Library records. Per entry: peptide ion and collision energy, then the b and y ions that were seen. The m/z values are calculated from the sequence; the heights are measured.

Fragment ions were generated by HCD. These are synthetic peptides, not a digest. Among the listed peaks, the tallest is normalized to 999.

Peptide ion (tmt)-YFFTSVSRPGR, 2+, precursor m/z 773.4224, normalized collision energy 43
1371.73;130 <b10>,
1061.55;90 <b7>,
974.52;120 <b6>,
875.45;310 <b5>,
788.42;230 <b4>,
687.37;320 <b3>,
686.37;50 <b10++>,
609.33;110 <b8++>,
540.30;569 <b2>,
393.23;999 <b1>,
329.19;500 <y3>,
232.14;40 <y2>,
175.12;350 <y1>

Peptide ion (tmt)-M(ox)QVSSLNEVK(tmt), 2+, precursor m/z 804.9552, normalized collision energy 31
1233.63;400 <b9>,
1232.70;599 <y9>,
1104.65;400 <y8>,
1005.58;999 <y7>,
918.55;400 <y6>,
718.43;400 <y4>,
604.33;400 <b3>,
475.34;599 <y2>,
377.21;400 <b1>,
376.28;999 <y1>

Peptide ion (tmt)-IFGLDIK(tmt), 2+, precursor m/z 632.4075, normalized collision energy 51
921.56;40 <y6>,
775.46;310 <b5>,
774.49;50 <y5>,
717.47;10 <y4>,
660.43;90 <b4>,
604.39;120 <y3>,
547.34;370 <b3>,
490.32;300 <b2>,
489.36;470 <y2>,
376.28;709 <y1>,
343.25;999 <b1>

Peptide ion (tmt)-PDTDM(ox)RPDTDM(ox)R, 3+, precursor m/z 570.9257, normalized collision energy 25
695.31;999 <b10++>,
658.32;571 <b4>,
635.26;71 <y10++>,
587.27;71 <b8++>,
527.23;714 <y8++>,
442.25;71 <b2>,
322.15;500 <y2>

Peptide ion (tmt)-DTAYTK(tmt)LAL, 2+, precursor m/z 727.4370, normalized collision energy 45
1138.65;10 <b6>,
1109.68;50 <y8>,
1008.63;30 <y7>,
937.59;60 <y6>,
781.39;250 <b5>,
774.53;120 <y5>,
680.35;529 <b4>,
673.48;130 <y4>,
661.89;50 <b8++>,
626.37;140 <b7++>,
569.83;440 <b6++>,
517.28;859 <b3>,
446.24;639 <b2>,
345.20;999 <b1>,
203.14;20 <y2>,
132.10;20 <y1>

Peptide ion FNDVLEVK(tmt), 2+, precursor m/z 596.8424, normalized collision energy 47
816.54;10 <y5>,
717.47;240 <y4>,
604.39;350 <y3>,
475.34;559 <y2>,
377.15;769 <b3>,
376.28;999 <y1>,
262.12;599 <b2>

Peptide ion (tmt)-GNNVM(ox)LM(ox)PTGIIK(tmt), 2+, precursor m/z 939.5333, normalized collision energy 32
1502.79;30 <b12>,
1389.71;30 <b11>,
1276.62;10 <b10>,
1264.72;30 <y9>,
1219.60;20 <b9>,
1117.69;50 <y8>,
1021.50;180 <b7>,
1004.60;90 <y7>,
874.47;230 <b6>,
857.57;999 <y6>,
761.38;200 <b5>,
760.51;50 <y5>,
659.47;280 <y4>,
614.35;490 <b4>,
602.44;70 <y3>,
515.28;310 <b3>,
489.36;420 <y2>,
401.23;130 <b2>,
376.28;869 <y1>,
287.19;70 <b1>

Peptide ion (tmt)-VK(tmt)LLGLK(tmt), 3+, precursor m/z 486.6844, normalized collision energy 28
772.55;40 <y5>,
659.47;140 <y4>,
565.41;290 <y6++>,
546.38;490 <y3>,
541.89;110 <b6++>,
489.36;80 <y2>,
485.35;170 <b5++>,
456.84;999 <b4++>,
400.29;380 <b3++>,
376.28;110 <y1>,
343.75;200 <b2++>,
329.24;100 <b1>

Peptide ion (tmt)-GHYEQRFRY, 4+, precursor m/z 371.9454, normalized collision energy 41
587.31;40 <b3>,
531.26;70 <y7++>,
485.25;230 <y3>,
449.73;460 <y6++>,
424.25;619 <b2>,
385.21;110 <y5++>,
338.18;140 <y2>,
287.19;999 <b1>,
212.63;90 <b2++>,
182.08;60 <y1>

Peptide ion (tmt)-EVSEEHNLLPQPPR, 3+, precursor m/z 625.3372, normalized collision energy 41
940.46;50 <b6>,
934.55;220 <y8>,
820.50;200 <y7>,
803.40;979 <b5>,
707.42;240 <y6>,
674.36;480 <b4>,
594.34;999 <y5>,
584.30;40 <b8++>,
545.31;110 <b3>,
527.75;769 <b7++>,
497.28;40 <y4>,
470.73;649 <b6++>,
458.28;160 <b2>,
369.22;330 <y3>,
359.21;140 <b1>,
272.17;160 <y2>,
175.12;519 <y1>

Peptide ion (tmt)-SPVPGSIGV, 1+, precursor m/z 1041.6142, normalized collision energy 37
924.54;20 <b8>,
867.51;30 <b7>,
754.43;180 <b6>,
725.42;20 <y8>,
667.40;80 <b5>,
628.37;20 <y7>,
610.38;20 <b4>,
529.30;509 <y6>,
513.32;999 <b3>,
432.25;10 <y5>,
414.26;180 <b2>,
375.22;10 <y4>,
317.20;789 <b1>,
288.19;40 <y3>,
175.11;30 <y2>

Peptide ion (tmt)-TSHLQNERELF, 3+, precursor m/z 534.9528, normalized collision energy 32
1048.54;120 <y8>,
935.46;430 <y7>,
807.40;450 <y6>,
796.45;10 <b5>,
719.39;180 <b10++>,
693.36;90 <y5>,
668.39;150 <b4>,
662.84;220 <b9++>,
636.82;10 <y10++>,
598.32;40 <b8++>,
593.30;20 <y9++>,
564.31;80 <y4>,
555.31;999 <b3>,
524.77;30 <y8++>,
520.27;60 <b7++>,
468.23;20 <y7++>,
455.75;80 <b6++>,
418.25;270 <b2>,
398.73;240 <b5++>,
334.70;180 <b4++>,
331.22;40 <b1>,
279.17;30 <y2>,
278.16;749 <b3++>,
166.09;240 <y1>